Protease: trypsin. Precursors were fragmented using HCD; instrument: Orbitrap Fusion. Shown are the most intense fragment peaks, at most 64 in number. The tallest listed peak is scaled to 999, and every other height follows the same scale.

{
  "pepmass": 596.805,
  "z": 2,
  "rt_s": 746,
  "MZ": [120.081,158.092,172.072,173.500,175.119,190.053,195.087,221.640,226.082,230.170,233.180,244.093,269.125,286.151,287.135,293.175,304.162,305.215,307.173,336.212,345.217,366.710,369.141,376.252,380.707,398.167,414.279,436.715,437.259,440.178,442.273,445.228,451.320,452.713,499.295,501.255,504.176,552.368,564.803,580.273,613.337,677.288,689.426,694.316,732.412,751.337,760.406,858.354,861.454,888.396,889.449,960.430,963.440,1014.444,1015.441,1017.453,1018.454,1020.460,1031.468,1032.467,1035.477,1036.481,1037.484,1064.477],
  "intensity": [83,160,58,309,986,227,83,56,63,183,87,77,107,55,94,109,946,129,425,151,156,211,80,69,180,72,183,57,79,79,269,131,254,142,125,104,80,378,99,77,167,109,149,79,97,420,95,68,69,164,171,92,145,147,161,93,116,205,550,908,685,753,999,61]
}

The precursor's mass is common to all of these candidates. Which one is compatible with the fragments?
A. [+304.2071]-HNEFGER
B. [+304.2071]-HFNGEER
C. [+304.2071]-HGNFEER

Candidate C, [+304.2071]-HGNFEER.

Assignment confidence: 99%
Interpreted peaks:
120.08	imm F
158.09	y1-NH3
175.12	y1
286.15	y2-H2O
287.14	y2-NH3
304.16	y2
305.22	whole tag
380.71	b4++
414.28	a1
436.72	b5-NH3++
442.27	b1
445.23	b5++
499.30	b2
580.27	y4
613.34	b3
677.29	y5-NH3
694.32	y5
732.41	a4
751.34	y6
760.41	b4
861.45	a5
889.45	b5